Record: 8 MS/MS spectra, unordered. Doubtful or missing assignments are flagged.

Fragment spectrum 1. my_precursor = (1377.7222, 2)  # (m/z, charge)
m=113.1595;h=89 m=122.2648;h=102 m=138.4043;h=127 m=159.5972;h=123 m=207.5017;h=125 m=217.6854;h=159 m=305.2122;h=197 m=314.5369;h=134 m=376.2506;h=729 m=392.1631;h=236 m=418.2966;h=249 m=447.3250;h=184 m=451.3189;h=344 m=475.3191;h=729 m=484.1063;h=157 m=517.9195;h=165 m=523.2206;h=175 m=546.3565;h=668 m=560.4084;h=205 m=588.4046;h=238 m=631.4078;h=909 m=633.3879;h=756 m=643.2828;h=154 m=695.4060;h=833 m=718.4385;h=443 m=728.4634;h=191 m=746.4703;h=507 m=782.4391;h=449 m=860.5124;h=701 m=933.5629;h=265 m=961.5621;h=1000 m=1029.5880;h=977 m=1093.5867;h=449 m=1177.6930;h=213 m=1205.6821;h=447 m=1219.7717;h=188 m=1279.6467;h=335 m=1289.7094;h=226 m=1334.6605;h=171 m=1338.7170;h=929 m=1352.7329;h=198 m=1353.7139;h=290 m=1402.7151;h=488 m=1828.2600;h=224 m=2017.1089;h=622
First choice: (+304.21)-AVASLNTPFM(+15.99)PPDPDVSPM(+15.99)K(+304.21) [secure, 99%]
Error: +1.2 ppm | Bond coverage: 13 of 19 | Protein: Bifunctional epoxide hydrolase 2 (Ephx2, P34914) | Position in protein: 352-371
Labelled peaks:
m=113.1595;h=89(unassigned) m=122.2648;h=102(unassigned) m=138.4043;h=127(unassigned) m=159.5972;h=123(unassigned) m=207.5017;h=125(unassigned) m=217.6854;h=159(unassigned) m=305.2122;h=197(cleaved tag) m=314.5369;h=134(unassigned) m=376.2506;h=729(b1) m=392.1631;h=236(int. PFM(+15.99)) m=418.2966;h=249(unassigned) m=447.3250;h=184(a2) m=451.3189;h=344(y1) m=475.3191;h=729(b2) m=484.1063;h=157(unassigned) m=517.9195;h=165(unassigned) m=523.2206;h=175(unassigned) m=546.3565;h=668(b3) m=560.4084;h=205(unassigned) m=588.4046;h=238(unassigned) m=631.4078;h=909(y3-CH4SO) m=633.3879;h=756(b4) m=643.2828;h=154(unassigned) m=695.4060;h=833(y3) m=718.4385;h=443(y4-CH4SO) m=728.4634;h=191(b5-H2O) m=746.4703;h=507(b5) m=782.4391;h=449(y4) m=860.5124;h=701(b6) m=933.5629;h=265(a7) m=961.5621;h=1000(b7) m=1029.5880;h=977(y7-CH4SO) m=1093.5867;h=449(y7) m=1177.6930;h=213(a9) m=1205.6821;h=447(b9) m=1219.7717;h=188(unassigned) m=1279.6467;h=335(unassigned) m=1289.7094;h=226(unassigned) m=1334.6605;h=171(unassigned) m=1338.7170;h=929(y10-CH4SO) m=1352.7329;h=198(unassigned) m=1353.7139;h=290(unassigned) m=1402.7151;h=488(y10) m=1828.2600;h=224(unassigned) m=2017.1089;h=622(unassigned)

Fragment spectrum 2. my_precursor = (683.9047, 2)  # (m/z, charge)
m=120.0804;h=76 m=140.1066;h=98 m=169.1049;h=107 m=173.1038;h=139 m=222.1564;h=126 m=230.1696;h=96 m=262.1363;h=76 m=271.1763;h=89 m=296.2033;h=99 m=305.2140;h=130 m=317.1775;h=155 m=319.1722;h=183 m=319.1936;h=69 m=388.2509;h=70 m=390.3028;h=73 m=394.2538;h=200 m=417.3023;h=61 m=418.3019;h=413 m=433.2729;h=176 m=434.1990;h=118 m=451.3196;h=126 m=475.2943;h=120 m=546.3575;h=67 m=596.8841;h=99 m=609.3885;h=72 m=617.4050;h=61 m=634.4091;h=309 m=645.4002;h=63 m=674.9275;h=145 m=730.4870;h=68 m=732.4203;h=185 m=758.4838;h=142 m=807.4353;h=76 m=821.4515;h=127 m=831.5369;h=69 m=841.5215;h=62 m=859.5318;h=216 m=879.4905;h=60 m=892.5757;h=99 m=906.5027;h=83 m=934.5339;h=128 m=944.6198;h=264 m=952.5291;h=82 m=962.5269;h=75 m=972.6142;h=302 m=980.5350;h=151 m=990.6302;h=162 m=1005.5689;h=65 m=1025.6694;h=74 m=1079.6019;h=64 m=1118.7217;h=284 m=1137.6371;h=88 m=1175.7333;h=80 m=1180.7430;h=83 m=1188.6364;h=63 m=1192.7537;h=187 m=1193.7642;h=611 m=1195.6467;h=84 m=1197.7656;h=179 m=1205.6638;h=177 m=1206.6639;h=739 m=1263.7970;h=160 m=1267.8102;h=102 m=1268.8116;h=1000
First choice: (+304.21)-QIGEFTVIR [probable, 90%]
Error: +0.6 ppm | Bond coverage: 6 of 8
Labelled peaks:
m=120.0804;h=76(Imm-F) m=140.1066;h=98(unassigned) m=169.1049;h=107(unassigned) m=173.1038;h=139(unassigned) m=222.1564;h=126(unassigned) m=230.1696;h=96(unassigned) m=262.1363;h=76(unassigned) m=271.1763;h=89(y2-NH3) m=296.2033;h=99(unassigned) m=305.2140;h=130(cleaved tag) m=317.1775;h=155(unassigned) m=319.1722;h=183(unassigned) m=319.1936;h=69(unassigned) m=388.2509;h=70(unassigned) m=390.3028;h=73(unassigned) m=394.2538;h=200(unassigned) m=417.3023;h=61(unassigned) m=418.3019;h=413(unassigned) m=433.2729;h=176(b1) m=434.1990;h=118(unassigned) m=451.3196;h=126(unassigned) m=475.2943;h=120(unassigned) m=546.3575;h=67(b2) m=596.8841;h=99(unassigned) m=609.3885;h=72(unassigned) m=617.4050;h=61(unassigned) m=634.4091;h=309(unassigned) m=645.4002;h=63(unassigned) m=674.9275;h=145(unassigned) m=730.4870;h=68(unassigned) m=732.4203;h=185(b4) m=758.4838;h=142(unassigned) m=807.4353;h=76(unassigned) m=821.4515;h=127(y7) m=831.5369;h=69(unassigned) m=841.5215;h=62(unassigned) m=859.5318;h=216(unassigned) m=879.4905;h=60(b5) m=892.5757;h=99(unassigned) m=906.5027;h=83(unassigned) m=934.5339;h=128(y8) m=944.6198;h=264(unassigned) m=952.5291;h=82(unassigned) m=962.5269;h=75(b6-H2O) m=972.6142;h=302(unassigned) m=980.5350;h=151(b6) m=990.6302;h=162(unassigned) m=1005.5689;h=65(unassigned) m=1025.6694;h=74(unassigned) m=1079.6019;h=64(b7) m=1118.7217;h=284(unassigned) m=1137.6371;h=88(unassigned) m=1175.7333;h=80(unassigned) m=1180.7430;h=83(unassigned) m=1188.6364;h=63(unassigned) m=1192.7537;h=187(unassigned) m=1193.7642;h=611(unassigned) m=1195.6467;h=84(unassigned) m=1197.7656;h=179(unassigned) m=1205.6638;h=177(unassigned) m=1206.6639;h=739(unassigned) m=1263.7970;h=160(unassigned) m=1267.8102;h=102(unassigned) m=1268.8116;h=1000(unassigned)

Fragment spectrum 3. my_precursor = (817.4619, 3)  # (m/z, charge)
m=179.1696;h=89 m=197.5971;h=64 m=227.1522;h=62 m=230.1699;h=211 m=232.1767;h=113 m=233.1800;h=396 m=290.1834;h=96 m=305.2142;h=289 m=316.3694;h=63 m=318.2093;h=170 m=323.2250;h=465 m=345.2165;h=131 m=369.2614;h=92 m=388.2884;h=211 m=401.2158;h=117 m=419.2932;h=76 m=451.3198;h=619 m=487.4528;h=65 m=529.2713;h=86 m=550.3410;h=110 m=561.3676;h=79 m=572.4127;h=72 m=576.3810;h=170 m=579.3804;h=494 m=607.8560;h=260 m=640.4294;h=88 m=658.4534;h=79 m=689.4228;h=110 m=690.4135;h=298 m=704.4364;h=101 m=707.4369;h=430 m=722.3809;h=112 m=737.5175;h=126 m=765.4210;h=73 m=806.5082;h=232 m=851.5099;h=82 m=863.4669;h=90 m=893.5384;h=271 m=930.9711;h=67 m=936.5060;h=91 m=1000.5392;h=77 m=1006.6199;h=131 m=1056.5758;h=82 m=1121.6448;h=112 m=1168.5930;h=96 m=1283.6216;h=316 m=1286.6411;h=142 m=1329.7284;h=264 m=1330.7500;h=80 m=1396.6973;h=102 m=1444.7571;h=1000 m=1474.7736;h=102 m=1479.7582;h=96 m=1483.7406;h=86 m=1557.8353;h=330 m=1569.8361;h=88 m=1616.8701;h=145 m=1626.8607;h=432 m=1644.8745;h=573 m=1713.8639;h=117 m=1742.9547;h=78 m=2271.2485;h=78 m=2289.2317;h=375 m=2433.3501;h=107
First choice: (+304.21)-K(+304.21)QFSDDDLSVQQK(+304.21) [secure, 99%]
Error: +0.2 ppm | Bond coverage: 11 of 12
Labelled peaks:
m=179.1696;h=89(unassigned) m=197.5971;h=64(unassigned) m=227.1522;h=62(unassigned) m=230.1699;h=211(unassigned) m=232.1767;h=113(unassigned) m=233.1800;h=396(unassigned) m=290.1834;h=96(unassigned) m=305.2142;h=289(cleaved tag) m=316.3694;h=63(unassigned) m=318.2093;h=170(unassigned) m=323.2250;h=465(unassigned) m=345.2165;h=131(unassigned) m=369.2614;h=92(b1^2) m=388.2884;h=211(unassigned) m=401.2158;h=117(unassigned) m=419.2932;h=76(unassigned) m=451.3198;h=619(y1) m=487.4528;h=65(unassigned) m=529.2713;h=86(y11^3) m=550.3410;h=110(b4^2) m=561.3676;h=79(y2-H2O) m=572.4127;h=72(unassigned) m=576.3810;h=170(unassigned) m=579.3804;h=494(y2) m=607.8560;h=260(b5^2) m=640.4294;h=88(unassigned) m=658.4534;h=79(unassigned) m=689.4228;h=110(y3-H2O) m=690.4135;h=298(y3-NH3) m=704.4364;h=101(unassigned) m=707.4369;h=430(y3) m=722.3809;h=112(unassigned) m=737.5175;h=126(b1) m=765.4210;h=73(unassigned) m=806.5082;h=232(y4) m=851.5099;h=82(unassigned) m=863.4669;h=90(b10-H2O^2) m=893.5384;h=271(y5) m=930.9711;h=67(unassigned) m=936.5060;h=91(b11^2) m=1000.5392;h=77(b12^2) m=1006.6199;h=131(y6) m=1056.5758;h=82(unassigned) m=1121.6448;h=112(y7) m=1168.5930;h=96(unassigned) m=1283.6216;h=316(unassigned) m=1286.6411;h=142(unassigned) m=1329.7284;h=264(b6) m=1330.7500;h=80(unassigned) m=1396.6973;h=102(unassigned) m=1444.7571;h=1000(b7) m=1474.7736;h=102(unassigned) m=1479.7582;h=96(unassigned) m=1483.7406;h=86(unassigned) m=1557.8353;h=330(b8) m=1569.8361;h=88(unassigned) m=1616.8701;h=145(a9) m=1626.8607;h=432(b9-H2O) m=1644.8745;h=573(b9) m=1713.8639;h=117(y12) m=1742.9547;h=78(unassigned) m=2271.2485;h=78(unassigned) m=2289.2317;h=375(unassigned) m=2433.3501;h=107(unassigned)

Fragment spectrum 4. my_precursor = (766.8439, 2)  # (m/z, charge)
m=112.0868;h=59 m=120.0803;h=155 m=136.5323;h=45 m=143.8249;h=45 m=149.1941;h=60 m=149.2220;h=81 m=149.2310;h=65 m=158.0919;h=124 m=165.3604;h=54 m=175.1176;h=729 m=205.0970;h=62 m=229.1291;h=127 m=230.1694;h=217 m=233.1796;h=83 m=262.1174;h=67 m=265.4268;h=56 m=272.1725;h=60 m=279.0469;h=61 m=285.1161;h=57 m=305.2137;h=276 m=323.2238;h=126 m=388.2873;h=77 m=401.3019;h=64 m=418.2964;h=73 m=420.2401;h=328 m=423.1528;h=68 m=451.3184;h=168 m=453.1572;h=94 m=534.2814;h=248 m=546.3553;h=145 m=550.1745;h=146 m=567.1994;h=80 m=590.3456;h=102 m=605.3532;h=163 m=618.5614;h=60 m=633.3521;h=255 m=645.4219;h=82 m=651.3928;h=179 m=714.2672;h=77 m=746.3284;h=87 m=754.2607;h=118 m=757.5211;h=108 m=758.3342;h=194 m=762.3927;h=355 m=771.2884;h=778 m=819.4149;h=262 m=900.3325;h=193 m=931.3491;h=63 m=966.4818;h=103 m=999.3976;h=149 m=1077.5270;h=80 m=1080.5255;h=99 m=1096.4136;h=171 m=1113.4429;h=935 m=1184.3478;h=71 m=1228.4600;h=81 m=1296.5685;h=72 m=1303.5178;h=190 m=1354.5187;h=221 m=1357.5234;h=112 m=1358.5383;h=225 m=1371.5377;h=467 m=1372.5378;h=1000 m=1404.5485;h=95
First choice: [+304.2071]-DNVEGFNC[+45.9877]ER [probable, 90%]
Protein: Laminin subunit gamma-1 (Lamc1, P02468) | Position in protein: 465-474
Labelled peaks:
m=112.0868;h=59(Imm-R-NH3) m=120.0803;h=155(Imm-F) m=136.5323;h=45(unassigned) m=143.8249;h=45(unassigned) m=149.1941;h=60(unassigned) m=149.2220;h=81(unassigned) m=149.2310;h=65(unassigned) m=158.0919;h=124(y1-NH3) m=165.3604;h=54(unassigned) m=175.1176;h=729(y1) m=205.0970;h=62(int. GF) m=229.1291;h=127(unassigned) m=230.1694;h=217(unassigned) m=233.1796;h=83(unassigned) m=262.1174;h=67(int. FN) m=265.4268;h=56(unassigned) m=272.1725;h=60(unassigned) m=279.0469;h=61(int. C[+45.9877]E) m=285.1161;h=57(unassigned) m=305.2137;h=276(cleaved tag) m=323.2238;h=126(unassigned) m=388.2873;h=77(unassigned) m=401.3019;h=64(unassigned) m=418.2964;h=73(unassigned) m=420.2401;h=328(b1) m=423.1528;h=68(unassigned) m=451.3184;h=168(unassigned) m=453.1572;h=94(y3) m=534.2814;h=248(b2) m=546.3553;h=145(unassigned) m=550.1745;h=146(y4-NH3) m=567.1994;h=80(y4) m=590.3456;h=102(unassigned) m=605.3532;h=163(a3) m=618.5614;h=60(unassigned) m=633.3521;h=255(b3) m=645.4219;h=82(unassigned) m=651.3928;h=179(unassigned) m=714.2672;h=77(y5) m=746.3284;h=87(unassigned) m=754.2607;h=118(y6-NH3) m=757.5211;h=108(unassigned) m=758.3342;h=194(precursor-NH3^2) m=762.3927;h=355(b4) m=771.2884;h=778(y6) m=819.4149;h=262(b5) m=900.3325;h=193(y7) m=931.3491;h=63(unassigned) m=966.4818;h=103(b6) m=999.3976;h=149(y8) m=1077.5270;h=80(unassigned) m=1080.5255;h=99(b7) m=1096.4136;h=171(y9-NH3) m=1113.4429;h=935(y9) m=1184.3478;h=71(unassigned) m=1228.4600;h=81(unassigned) m=1296.5685;h=72(unassigned) m=1303.5178;h=190(unassigned) m=1354.5187;h=221(unassigned) m=1357.5234;h=112(unassigned) m=1358.5383;h=225(unassigned) m=1371.5377;h=467(unassigned) m=1372.5378;h=1000(unassigned) m=1404.5485;h=95(unassigned)

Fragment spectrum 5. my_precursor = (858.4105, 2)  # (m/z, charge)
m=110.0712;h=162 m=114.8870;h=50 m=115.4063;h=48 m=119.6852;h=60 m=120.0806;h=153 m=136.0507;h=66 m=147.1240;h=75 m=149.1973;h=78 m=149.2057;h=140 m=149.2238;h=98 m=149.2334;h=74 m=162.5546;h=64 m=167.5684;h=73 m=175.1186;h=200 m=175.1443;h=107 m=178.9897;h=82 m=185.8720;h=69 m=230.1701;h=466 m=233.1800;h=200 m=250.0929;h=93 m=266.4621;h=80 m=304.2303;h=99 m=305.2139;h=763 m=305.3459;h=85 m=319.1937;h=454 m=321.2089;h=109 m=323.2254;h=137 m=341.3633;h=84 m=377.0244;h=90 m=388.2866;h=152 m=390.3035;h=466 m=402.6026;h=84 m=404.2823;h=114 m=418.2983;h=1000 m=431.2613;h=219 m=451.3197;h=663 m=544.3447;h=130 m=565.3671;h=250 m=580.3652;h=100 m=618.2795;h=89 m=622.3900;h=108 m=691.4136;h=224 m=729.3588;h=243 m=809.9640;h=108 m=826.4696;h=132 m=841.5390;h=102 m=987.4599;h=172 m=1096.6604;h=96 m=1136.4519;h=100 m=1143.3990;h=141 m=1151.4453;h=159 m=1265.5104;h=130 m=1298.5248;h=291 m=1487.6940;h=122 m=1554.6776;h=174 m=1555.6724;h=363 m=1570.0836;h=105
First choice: [+304.2071]-IFGC[+45.9877]SEC[+45.9877]EK[+304.2071] [probable, 90%]
Protein: Flt3-interacting zinc finger protein 1 (Fiz1, Q9WTJ4) | Position in protein: 417-425
Labelled peaks:
m=110.0712;h=162(unassigned) m=114.8870;h=50(unassigned) m=115.4063;h=48(unassigned) m=119.6852;h=60(unassigned) m=120.0806;h=153(Imm-F) m=136.0507;h=66(unassigned) m=147.1240;h=75(unassigned) m=149.1973;h=78(unassigned) m=149.2057;h=140(unassigned) m=149.2238;h=98(unassigned) m=149.2334;h=74(unassigned) m=162.5546;h=64(unassigned) m=167.5684;h=73(unassigned) m=175.1186;h=200(unassigned) m=175.1443;h=107(unassigned) m=178.9897;h=82(unassigned) m=185.8720;h=69(unassigned) m=230.1701;h=466(unassigned) m=233.1800;h=200(unassigned) m=250.0929;h=93(unassigned) m=266.4621;h=80(unassigned) m=304.2303;h=99(unassigned) m=305.2139;h=763(cleaved tag) m=305.3459;h=85(unassigned) m=319.1937;h=454(unassigned) m=321.2089;h=109(unassigned) m=323.2254;h=137(unassigned) m=341.3633;h=84(unassigned) m=377.0244;h=90(unassigned) m=388.2866;h=152(unassigned) m=390.3035;h=466(a1) m=402.6026;h=84(unassigned) m=404.2823;h=114(unassigned) m=418.2983;h=1000(b1) m=431.2613;h=219(unassigned) m=451.3197;h=663(y1) m=544.3447;h=130(unassigned) m=565.3671;h=250(b2) m=580.3652;h=100(y2) m=618.2795;h=89(unassigned) m=622.3900;h=108(b3) m=691.4136;h=224(unassigned) m=729.3588;h=243(y3) m=809.9640;h=108(unassigned) m=826.4696;h=132(unassigned) m=841.5390;h=102(unassigned) m=987.4599;h=172(b6) m=1096.6604;h=96(unassigned) m=1136.4519;h=100(b7) m=1143.3990;h=141(unassigned) m=1151.4453;h=159(y7) m=1265.5104;h=130(b8) m=1298.5248;h=291(y8) m=1487.6940;h=122(unassigned) m=1554.6776;h=174(unassigned) m=1555.6724;h=363(unassigned) m=1570.0836;h=105(unassigned)

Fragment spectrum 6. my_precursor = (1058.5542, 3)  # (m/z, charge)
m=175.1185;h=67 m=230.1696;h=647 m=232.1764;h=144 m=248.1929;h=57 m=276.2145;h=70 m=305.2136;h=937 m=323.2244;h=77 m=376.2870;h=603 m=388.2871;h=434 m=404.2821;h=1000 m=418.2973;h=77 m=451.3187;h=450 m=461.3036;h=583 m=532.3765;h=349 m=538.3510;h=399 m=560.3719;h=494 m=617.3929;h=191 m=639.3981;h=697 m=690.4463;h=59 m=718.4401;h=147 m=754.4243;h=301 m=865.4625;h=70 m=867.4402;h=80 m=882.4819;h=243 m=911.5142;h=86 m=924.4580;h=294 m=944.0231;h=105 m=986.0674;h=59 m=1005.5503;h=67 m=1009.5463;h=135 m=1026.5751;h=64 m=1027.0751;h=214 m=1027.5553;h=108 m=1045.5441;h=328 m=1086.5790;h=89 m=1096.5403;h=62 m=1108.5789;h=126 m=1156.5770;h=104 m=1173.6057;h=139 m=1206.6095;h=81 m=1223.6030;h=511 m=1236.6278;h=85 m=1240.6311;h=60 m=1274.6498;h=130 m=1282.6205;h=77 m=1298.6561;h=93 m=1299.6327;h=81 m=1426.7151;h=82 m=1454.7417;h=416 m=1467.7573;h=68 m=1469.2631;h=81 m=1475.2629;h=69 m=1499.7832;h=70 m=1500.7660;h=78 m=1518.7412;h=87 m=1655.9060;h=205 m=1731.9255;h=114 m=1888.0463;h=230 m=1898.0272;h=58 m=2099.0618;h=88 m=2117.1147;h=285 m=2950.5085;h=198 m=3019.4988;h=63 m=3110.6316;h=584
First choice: [+304.2071]-VGVGTC[+45.9877]GIADK[+304.2071]PM[+15.9949]TQYQDTSK[+304.2071] [probable, 90%]
Protein: Survival of motor neuron-related-splicing factor 30 (Smndc1, Q8BGT7) | Position in protein: 209-229
Labelled peaks:
m=175.1185;h=67(unassigned) m=230.1696;h=647(unassigned) m=232.1764;h=144(unassigned) m=248.1929;h=57(unassigned) m=276.2145;h=70(unassigned) m=305.2136;h=937(cleaved tag) m=323.2244;h=77(unassigned) m=376.2870;h=603(a1) m=388.2871;h=434(unassigned) m=404.2821;h=1000(b1) m=418.2973;h=77(unassigned) m=451.3187;h=450(y1) m=461.3036;h=583(b2) m=532.3765;h=349(a3) m=538.3510;h=399(y2) m=560.3719;h=494(b3) m=617.3929;h=191(b4) m=639.3981;h=697(y3) m=690.4463;h=59(a5) m=718.4401;h=147(b5) m=754.4243;h=301(y4) m=865.4625;h=70(y5-NH3) m=867.4402;h=80(b6) m=882.4819;h=243(y5) m=911.5142;h=86(unassigned) m=924.4580;h=294(b7) m=944.0231;h=105(unassigned) m=986.0674;h=59(unassigned) m=1005.5503;h=67(unassigned) m=1009.5463;h=135(unassigned) m=1026.5751;h=64(unassigned) m=1027.0751;h=214(unassigned) m=1027.5553;h=108(unassigned) m=1045.5441;h=328(y6) m=1086.5790;h=89(unassigned) m=1096.5403;h=62(unassigned) m=1108.5789;h=126(b9) m=1156.5770;h=104(y7-NH3) m=1173.6057;h=139(y7) m=1206.6095;h=81(unassigned) m=1223.6030;h=511(b10) m=1236.6278;h=85(unassigned) m=1240.6311;h=60(unassigned) m=1274.6498;h=130(y8) m=1282.6205;h=77(unassigned) m=1298.6561;h=93(unassigned) m=1299.6327;h=81(unassigned) m=1426.7151;h=82(unassigned) m=1454.7417;h=416(y10-CH4SO) m=1467.7573;h=68(unassigned) m=1469.2631;h=81(unassigned) m=1475.2629;h=69(unassigned) m=1499.7832;h=70(unassigned) m=1500.7660;h=78(unassigned) m=1518.7412;h=87(y10) m=1655.9060;h=205(b11) m=1731.9255;h=114(unassigned) m=1888.0463;h=230(unassigned) m=1898.0272;h=58(unassigned) m=2099.0618;h=88(unassigned) m=2117.1147;h=285(unassigned) m=2950.5085;h=198(unassigned) m=3019.4988;h=63(unassigned) m=3110.6316;h=584(unassigned)

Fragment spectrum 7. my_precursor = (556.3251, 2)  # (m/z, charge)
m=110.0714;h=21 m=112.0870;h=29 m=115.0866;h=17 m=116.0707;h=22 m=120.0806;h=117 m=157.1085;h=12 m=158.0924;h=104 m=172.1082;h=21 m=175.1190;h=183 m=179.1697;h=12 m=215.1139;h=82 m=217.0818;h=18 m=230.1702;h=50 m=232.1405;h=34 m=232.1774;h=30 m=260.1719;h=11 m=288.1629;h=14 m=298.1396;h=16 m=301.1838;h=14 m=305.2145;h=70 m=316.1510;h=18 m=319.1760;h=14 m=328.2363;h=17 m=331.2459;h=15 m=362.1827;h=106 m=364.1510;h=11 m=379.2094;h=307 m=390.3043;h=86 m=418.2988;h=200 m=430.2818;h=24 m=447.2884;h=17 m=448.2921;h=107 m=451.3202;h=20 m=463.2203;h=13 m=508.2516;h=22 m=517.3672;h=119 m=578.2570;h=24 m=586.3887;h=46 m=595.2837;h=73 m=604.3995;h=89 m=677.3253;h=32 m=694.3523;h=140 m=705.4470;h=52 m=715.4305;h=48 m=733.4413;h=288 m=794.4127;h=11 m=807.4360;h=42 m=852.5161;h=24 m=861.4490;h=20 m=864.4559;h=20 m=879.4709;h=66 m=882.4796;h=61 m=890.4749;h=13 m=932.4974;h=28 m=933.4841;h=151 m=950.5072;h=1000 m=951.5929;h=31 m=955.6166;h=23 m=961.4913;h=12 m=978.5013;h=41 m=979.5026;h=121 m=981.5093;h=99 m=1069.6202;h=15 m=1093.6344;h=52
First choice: (+304.21)-LVSEGFR [uncertain, 55%]; else (+304.21)-LSVEGFR [outside chance, 10%]
Labelled peaks, assuming the first:
m=110.0714;h=21(unassigned) m=112.0870;h=29(Imm-R-NH3) m=115.0866;h=17(unassigned) m=116.0707;h=22(unassigned) m=120.0806;h=117(Imm-F) m=157.1085;h=12(y1-H2O) m=158.0924;h=104(y1-NH3) m=172.1082;h=21(unassigned) m=175.1190;h=183(y1) m=179.1697;h=12(unassigned) m=215.1139;h=82(unassigned) m=217.0818;h=18(int. SE) m=230.1702;h=50(unassigned) m=232.1405;h=34(unassigned) m=232.1774;h=30(unassigned) m=260.1719;h=11(unassigned) m=288.1629;h=14(unassigned) m=298.1396;h=16(int. VSE-H2O) m=301.1838;h=14(unassigned) m=305.2145;h=70(cleaved tag) m=316.1510;h=18(int. VSE) m=319.1760;h=14(unassigned) m=328.2363;h=17(unassigned) m=331.2459;h=15(unassigned) m=362.1827;h=106(y3-NH3) m=364.1510;h=11(unassigned) m=379.2094;h=307(y3) m=390.3043;h=86(a1) m=418.2988;h=200(b1) m=430.2818;h=24(unassigned) m=447.2884;h=17(unassigned) m=448.2921;h=107(unassigned) m=451.3202;h=20(unassigned) m=463.2203;h=13(unassigned) m=508.2516;h=22(y4) m=517.3672;h=119(b2) m=578.2570;h=24(y5-NH3) m=586.3887;h=46(b3-H2O) m=595.2837;h=73(y5) m=604.3995;h=89(b3) m=677.3253;h=32(y6-NH3) m=694.3523;h=140(y6) m=705.4470;h=52(a4) m=715.4305;h=48(b4-H2O) m=733.4413;h=288(b4) m=794.4127;h=11(unassigned) m=807.4360;h=42(unassigned) m=852.5161;h=24(unassigned) m=861.4490;h=20(unassigned) m=864.4559;h=20(unassigned) m=879.4709;h=66(unassigned) m=882.4796;h=61(unassigned) m=890.4749;h=13(unassigned) m=932.4974;h=28(unassigned) m=933.4841;h=151(unassigned) m=950.5072;h=1000(unassigned) m=951.5929;h=31(unassigned) m=955.6166;h=23(unassigned) m=961.4913;h=12(unassigned) m=978.5013;h=41(unassigned) m=979.5026;h=121(unassigned) m=981.5093;h=99(unassigned) m=1069.6202;h=15(unassigned) m=1093.6344;h=52(unassigned)

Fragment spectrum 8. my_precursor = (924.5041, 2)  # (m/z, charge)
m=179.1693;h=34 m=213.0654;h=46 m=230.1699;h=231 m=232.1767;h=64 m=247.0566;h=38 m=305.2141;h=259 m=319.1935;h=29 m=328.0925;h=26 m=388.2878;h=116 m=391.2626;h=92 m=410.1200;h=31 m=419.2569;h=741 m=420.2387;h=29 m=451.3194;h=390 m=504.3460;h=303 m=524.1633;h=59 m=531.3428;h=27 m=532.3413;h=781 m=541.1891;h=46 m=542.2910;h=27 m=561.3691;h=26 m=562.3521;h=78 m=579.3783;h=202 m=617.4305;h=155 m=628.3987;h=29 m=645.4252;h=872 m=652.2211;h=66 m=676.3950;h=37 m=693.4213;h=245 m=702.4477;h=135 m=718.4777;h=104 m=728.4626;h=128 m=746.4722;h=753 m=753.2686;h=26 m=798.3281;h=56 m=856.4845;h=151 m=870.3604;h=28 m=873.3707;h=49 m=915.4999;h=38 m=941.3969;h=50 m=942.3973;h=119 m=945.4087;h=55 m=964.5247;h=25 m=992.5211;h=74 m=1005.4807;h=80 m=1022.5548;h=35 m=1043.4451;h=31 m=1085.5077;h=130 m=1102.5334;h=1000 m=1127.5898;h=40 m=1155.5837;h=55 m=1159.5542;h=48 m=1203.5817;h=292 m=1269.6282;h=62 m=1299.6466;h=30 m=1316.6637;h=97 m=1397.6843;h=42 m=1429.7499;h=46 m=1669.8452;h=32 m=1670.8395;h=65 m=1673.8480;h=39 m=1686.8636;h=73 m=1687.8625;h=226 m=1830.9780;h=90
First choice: [+304.2071]-NLLTPC[+45.9877]YNQK[+304.2071] [probable, 90%]
Protein: Beta-hexosaminidase subunit beta (Hexb, P20060) | Position in protein: 283-292
Labelled peaks:
m=179.1693;h=34(unassigned) m=213.0654;h=46(unassigned) m=230.1699;h=231(unassigned) m=232.1767;h=64(unassigned) m=247.0566;h=38(int. PC[+45.9877]) m=305.2141;h=259(cleaved tag) m=319.1935;h=29(unassigned) m=328.0925;h=26(unassigned) m=388.2878;h=116(unassigned) m=391.2626;h=92(a1) m=410.1200;h=31(int. PC[+45.9877]Y) m=419.2569;h=741(b1) m=420.2387;h=29(unassigned) m=451.3194;h=390(y1) m=504.3460;h=303(a2) m=524.1633;h=59(int. PC[+45.9877]YN) m=531.3428;h=27(unassigned) m=532.3413;h=781(b2) m=541.1891;h=46(unassigned) m=542.2910;h=27(unassigned) m=561.3691;h=26(y2-H2O) m=562.3521;h=78(y2-NH3) m=579.3783;h=202(y2) m=617.4305;h=155(a3) m=628.3987;h=29(b3-NH3) m=645.4252;h=872(b3) m=652.2211;h=66(int. PC[+45.9877]YNQ) m=676.3950;h=37(y3-NH3) m=693.4213;h=245(y3) m=702.4477;h=135(unassigned) m=718.4777;h=104(a4) m=728.4626;h=128(b4-H2O) m=746.4722;h=753(b4) m=753.2686;h=26(unassigned) m=798.3281;h=56(unassigned) m=856.4845;h=151(y4) m=870.3604;h=28(unassigned) m=873.3707;h=49(unassigned) m=915.4999;h=38(precursor-H2O^2) m=941.3969;h=50(unassigned) m=942.3973;h=119(unassigned) m=945.4087;h=55(unassigned) m=964.5247;h=25(a6) m=992.5211;h=74(b6) m=1005.4807;h=80(y5) m=1022.5548;h=35(unassigned) m=1043.4451;h=31(unassigned) m=1085.5077;h=130(y6-NH3) m=1102.5334;h=1000(y6) m=1127.5898;h=40(a7) m=1155.5837;h=55(b7) m=1159.5542;h=48(unassigned) m=1203.5817;h=292(y7) m=1269.6282;h=62(b8) m=1299.6466;h=30(y8-NH3) m=1316.6637;h=97(y8) m=1397.6843;h=42(b9) m=1429.7499;h=46(y9) m=1669.8452;h=32(unassigned) m=1670.8395;h=65(unassigned) m=1673.8480;h=39(unassigned) m=1686.8636;h=73(unassigned) m=1687.8625;h=226(unassigned) m=1830.9780;h=90(unassigned)

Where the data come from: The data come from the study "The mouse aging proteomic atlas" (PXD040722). Sampled organism(s): Mus musculus. Protease used: trypsin. The experiment used Orbitrap Fusion Lumos as its mass spectrometer.